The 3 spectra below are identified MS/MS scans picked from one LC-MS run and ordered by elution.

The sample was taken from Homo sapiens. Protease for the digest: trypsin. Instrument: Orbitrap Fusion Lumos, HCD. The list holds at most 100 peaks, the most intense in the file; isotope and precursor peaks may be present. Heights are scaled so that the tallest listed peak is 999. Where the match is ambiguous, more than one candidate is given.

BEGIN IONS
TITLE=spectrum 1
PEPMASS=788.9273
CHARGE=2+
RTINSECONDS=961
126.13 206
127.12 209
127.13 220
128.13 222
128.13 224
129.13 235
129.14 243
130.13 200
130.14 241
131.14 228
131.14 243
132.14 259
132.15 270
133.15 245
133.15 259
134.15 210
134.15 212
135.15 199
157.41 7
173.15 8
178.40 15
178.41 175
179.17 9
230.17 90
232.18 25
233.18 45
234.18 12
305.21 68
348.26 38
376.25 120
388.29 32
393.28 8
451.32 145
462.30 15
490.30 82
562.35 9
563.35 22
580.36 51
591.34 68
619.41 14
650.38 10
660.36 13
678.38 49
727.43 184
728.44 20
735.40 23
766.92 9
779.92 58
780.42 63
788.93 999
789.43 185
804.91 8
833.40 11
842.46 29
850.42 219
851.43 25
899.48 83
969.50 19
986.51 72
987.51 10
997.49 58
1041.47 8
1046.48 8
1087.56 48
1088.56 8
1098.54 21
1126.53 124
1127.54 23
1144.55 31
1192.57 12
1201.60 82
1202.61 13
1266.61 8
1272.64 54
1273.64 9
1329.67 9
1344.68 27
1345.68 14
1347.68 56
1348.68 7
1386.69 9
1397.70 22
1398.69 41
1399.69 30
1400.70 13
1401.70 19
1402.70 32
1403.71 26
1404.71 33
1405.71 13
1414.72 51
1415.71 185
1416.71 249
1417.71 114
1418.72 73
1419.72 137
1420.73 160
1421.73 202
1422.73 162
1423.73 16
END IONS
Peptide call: (tmtpro)-ANTSGDFEK(tmtpro)
Assignment confidence: 99%
Monoisotopic mass: 1575.8390 Da; Mass error: +0.7 ppm
Fragment assignments: 788.93 (parent^2), 132.15 (reporter ion), 133.15 (reporter ion), 132.14 (reporter ion), 133.15 (reporter ion), 129.14 (reporter ion), 131.14 (reporter ion), 130.14 (reporter ion), 129.13 (reporter ion), 131.14 (reporter ion), 128.13 (reporter ion), 128.13 (reporter ion), 127.13 (reporter ion), 850.42 (b6), 134.15 (reporter ion), 134.15 (reporter ion), 127.12 (reporter ion), 126.13 (reporter ion), 130.13 (reporter ion), 135.15 (reporter ion), 789.43 (parent^2 iso1), 727.43 (y3), 451.32 (y1), 1126.53 (b8), 376.25 (b1), 899.48 (y5), 1201.60 (y8), 490.30 (b2), 986.51 (y6), 305.21 (tag ion), 591.34 (b3), 780.42 (parent-NH3^2), 997.49 (b7), 779.92 (parent-H2O^2), 580.36 (y2), 678.38 (b4), 1087.56 (y7), 348.26 (a1), 842.46 (y4), 851.43 (b6 iso1), 1127.54 (b8 iso1), 735.40 (b5), 563.35 (a3), 1098.54 (a8), 728.44 (y3 iso1), 969.50 (a7), 462.30 (a2), 1202.61 (y8 iso1), 660.36 (b4-H2O), 833.40 (b6-NH3), 987.51 (y6 iso1), 650.38 (a4), 562.35 (y2-H2O), 1088.56 (y7 iso1)

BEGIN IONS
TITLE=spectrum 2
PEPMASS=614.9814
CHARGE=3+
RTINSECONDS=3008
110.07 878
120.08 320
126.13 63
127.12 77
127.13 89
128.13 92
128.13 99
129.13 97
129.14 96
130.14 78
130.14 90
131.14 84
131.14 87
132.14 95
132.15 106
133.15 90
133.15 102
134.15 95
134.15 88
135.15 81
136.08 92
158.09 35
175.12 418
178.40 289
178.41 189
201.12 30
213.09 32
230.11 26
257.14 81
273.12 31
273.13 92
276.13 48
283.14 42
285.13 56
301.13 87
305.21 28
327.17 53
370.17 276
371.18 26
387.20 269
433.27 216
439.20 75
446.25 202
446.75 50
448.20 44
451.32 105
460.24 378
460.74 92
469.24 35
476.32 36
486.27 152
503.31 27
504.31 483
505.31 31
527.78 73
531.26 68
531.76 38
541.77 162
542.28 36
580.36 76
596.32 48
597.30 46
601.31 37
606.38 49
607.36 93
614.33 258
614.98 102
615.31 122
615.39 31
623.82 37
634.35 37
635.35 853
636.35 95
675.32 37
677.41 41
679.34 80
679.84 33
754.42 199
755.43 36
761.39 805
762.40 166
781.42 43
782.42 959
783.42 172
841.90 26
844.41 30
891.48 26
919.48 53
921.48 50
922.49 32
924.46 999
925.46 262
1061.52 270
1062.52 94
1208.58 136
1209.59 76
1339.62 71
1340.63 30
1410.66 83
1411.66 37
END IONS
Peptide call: (tmtpro)-QAMFHYFQVPDR
Assignment confidence: 99%
Monoisotopic mass: 1841.9208 Da; Mass error: +0.9 ppm
Fragment assignments: 924.46 (y7), 782.42 (b4), 110.07 (imm(H)), 635.35 (b3), 761.39 (y6), 504.31 (b2), 175.12 (y1), 460.24 (b5^2), 120.08 (imm(F)), 370.17 (y3-NH3), 1061.52 (y8), 387.20 (y3), 925.46 (y7 iso1), 433.27 (b1), 754.42 (a4), 783.42 (b4 iso1), 762.40 (y6 iso1), 541.77 (b6^2), 486.27 (y4), 1208.58 (y9), 615.31 (parent^3 iso1), 132.15 (reporter ion), 133.15 (reporter ion), 614.98 (parent^3), 128.13 (reporter ion), 129.13 (reporter ion), 129.14 (reporter ion), 636.35 (b3 iso1), 132.14 (reporter ion), 134.15 (reporter ion), 1062.52 (y8 iso1), 607.36 (a3), 273.13 (int HY-CO), 136.08 (imm(Y)), 460.74 (b5^2 iso1), 128.13 (reporter ion), 130.14 (reporter ion), 133.15 (reporter ion), 127.13 (reporter ion), 134.15 (reporter ion), 131.14 (reporter ion), 301.13 (int HY), 131.14 (reporter ion), 1410.66 (y11), 257.14 (int FH-CO), 135.15 (reporter ion), 679.34 (b8^2), 130.14 (reporter ion), 127.12 (reporter ion), 1209.59 (y9 iso1), 439.20 (int YFQ), 1339.62 (y10), 531.26 (y8^2), 126.13 (reporter ion), 285.13 (int FH), 919.48 (b5), 596.32 (y5-H2O), 276.13 (int FQ), 597.30 (y5-NH3), 448.20 (int FHY), 531.76 (y8^2 iso1), 1411.66 (y11 iso1), 755.43 (a4 iso1), 476.32 (a2), 542.28 (b6^2 iso1), 158.09 (y1-NH3), 469.24 (y4-NH3), 679.84 (b8^2 iso1), 213.09 (int PD), 273.12 (y2-NH3), 505.31 (b2 iso1), 1340.63 (y10 iso1), 305.21 (tag ion), 371.18 (y3-NH3 iso1), 891.48 (a5)

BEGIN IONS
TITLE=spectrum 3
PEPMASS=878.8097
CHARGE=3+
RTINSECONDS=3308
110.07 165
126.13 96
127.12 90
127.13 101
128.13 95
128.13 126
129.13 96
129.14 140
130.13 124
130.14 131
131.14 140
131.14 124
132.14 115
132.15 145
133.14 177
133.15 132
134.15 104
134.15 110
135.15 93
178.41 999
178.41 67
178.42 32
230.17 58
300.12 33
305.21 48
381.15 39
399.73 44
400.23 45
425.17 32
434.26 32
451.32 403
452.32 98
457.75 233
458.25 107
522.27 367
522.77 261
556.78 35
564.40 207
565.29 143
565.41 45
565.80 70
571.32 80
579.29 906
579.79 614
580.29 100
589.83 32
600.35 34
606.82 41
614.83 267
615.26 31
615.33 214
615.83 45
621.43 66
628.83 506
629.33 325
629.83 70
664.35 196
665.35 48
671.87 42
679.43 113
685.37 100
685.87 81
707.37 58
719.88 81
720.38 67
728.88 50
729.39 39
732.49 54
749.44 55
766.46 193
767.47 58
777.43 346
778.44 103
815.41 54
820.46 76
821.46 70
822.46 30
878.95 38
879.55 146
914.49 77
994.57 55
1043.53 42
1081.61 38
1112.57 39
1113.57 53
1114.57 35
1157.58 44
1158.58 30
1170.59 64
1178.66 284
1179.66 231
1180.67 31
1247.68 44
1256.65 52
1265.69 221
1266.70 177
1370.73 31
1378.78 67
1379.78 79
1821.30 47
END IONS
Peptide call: (tmtpro)-TEEIHENVISPSDLSDIK(tmtpro)
Assignment confidence: 99%
Monoisotopic mass: 2633.4045 Da; Mass error: +1.0 ppm
Fragment assignments: 579.29 (b7^2), 579.79 (b7^2 iso1), 628.83 (b8^2), 451.32 (y1), 522.27 (b6^2), 777.43 (b4), 629.33 (b8^2 iso1), 1178.66 (y8), 522.77 (b6^2 iso1), 457.75 (b5^2), 1179.66 (y8 iso1), 1265.69 (y9), 564.40 (y2), 664.35 (b3), 766.46 (y4), 1266.70 (y9 iso1), 133.14 (reporter ion), 110.07 (imm(H)), 132.15 (reporter ion), 129.14 (reporter ion), 131.14 (reporter ion), 133.15 (reporter ion), 130.14 (reporter ion), 128.13 (reporter ion), 130.13 (reporter ion), 131.14 (reporter ion), 132.14 (reporter ion), 679.43 (y3), 134.15 (reporter ion), 458.25 (b5^2 iso1), 134.15 (reporter ion), 778.44 (b4 iso1), 127.13 (reporter ion), 580.29 (b7^2 iso2), 685.37 (b9^2), 452.32 (y1 iso1), 126.13 (reporter ion), 129.13 (reporter ion), 128.13 (reporter ion), 135.15 (reporter ion), 127.12 (reporter ion), 719.88 (b10-H2O^2), 685.87 (b9^2 iso1), 1379.78 (y10 iso1), 914.49 (b5), 629.83 (b8^2 iso2), 1378.78 (y10), 720.38 (b10-H2O^2 iso1), 767.47 (y4 iso1), 994.57 (y6), 749.44 (y4-NH3), 1256.65 (b8), 728.88 (b10^2), 305.21 (tag ion), 665.35 (b3 iso1), 565.41 (y2 iso1), 1157.58 (b7), 1247.68 (y9-H2O), 1043.53 (b6), 729.39 (b10^2 iso1), 381.15 (int HEN), 1081.61 (y7), 300.12 (int PSD), 589.83 (y8^2), 615.26 (int PSDLSD), 1180.67 (y8 iso2), 1158.58 (b7 iso1)